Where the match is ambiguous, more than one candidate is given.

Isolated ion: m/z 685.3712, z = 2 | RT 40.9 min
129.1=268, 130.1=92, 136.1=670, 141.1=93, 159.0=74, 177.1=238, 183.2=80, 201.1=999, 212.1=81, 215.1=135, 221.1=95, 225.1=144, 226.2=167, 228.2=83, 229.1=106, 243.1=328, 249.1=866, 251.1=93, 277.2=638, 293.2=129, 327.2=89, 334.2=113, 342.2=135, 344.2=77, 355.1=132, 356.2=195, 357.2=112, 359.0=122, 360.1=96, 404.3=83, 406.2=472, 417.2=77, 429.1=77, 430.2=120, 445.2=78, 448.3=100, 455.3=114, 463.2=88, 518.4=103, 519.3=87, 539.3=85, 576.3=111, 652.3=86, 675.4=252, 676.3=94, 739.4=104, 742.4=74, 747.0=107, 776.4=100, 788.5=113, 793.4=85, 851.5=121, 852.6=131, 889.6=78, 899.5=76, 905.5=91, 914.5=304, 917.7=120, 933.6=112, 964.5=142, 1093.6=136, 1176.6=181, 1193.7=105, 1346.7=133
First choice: LYELGYINKVTG
Match probability: 0.99
Other candidates: -
PTMs: none | Intensity explained: 41% | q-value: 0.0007 | Peptide ends: one end was not made by the enzyme | Stretches of unproven order: L1-Y2, K9-V10, T11-G12
Ions assigned: 136.1 immonium Y | 159.0 y2-H2O | 177.1 y2 | 249.1 a2 | 277.2 b2 | 404.3 y4 | 406.2 b3 | 417.2 y8-H2O²⁺ | 518.4 y5 | 519.3 b4 | 576.3 b5 | 739.4 b6 | 776.4 y7-H2O | 851.5 y8 | 852.6 b7 | 964.5 y9 | 1093.6 y10 | 1176.6 b10-NH3 | 1193.7 b10

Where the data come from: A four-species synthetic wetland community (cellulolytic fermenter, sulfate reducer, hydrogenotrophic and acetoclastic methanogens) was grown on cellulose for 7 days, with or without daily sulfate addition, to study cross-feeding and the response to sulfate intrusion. Recorded for this sample: organism: Ruminiclostridium cellulolyticum + Desulfovibrio vulgaris + Methanospirillum hungatei + Methanosaeta concilii; strain: H10 + Hildenborough + JF-1 + GP6; material: cells (quad-culture cell pellet); medium: modified VM medium with 10 g/L cellulose. Digestion enzyme: trypsin. The spectra come from LTQ Orbitrap Elite, and fragmentation was by HCD. The fragment scans are low resolution (about ±0.5 m/z).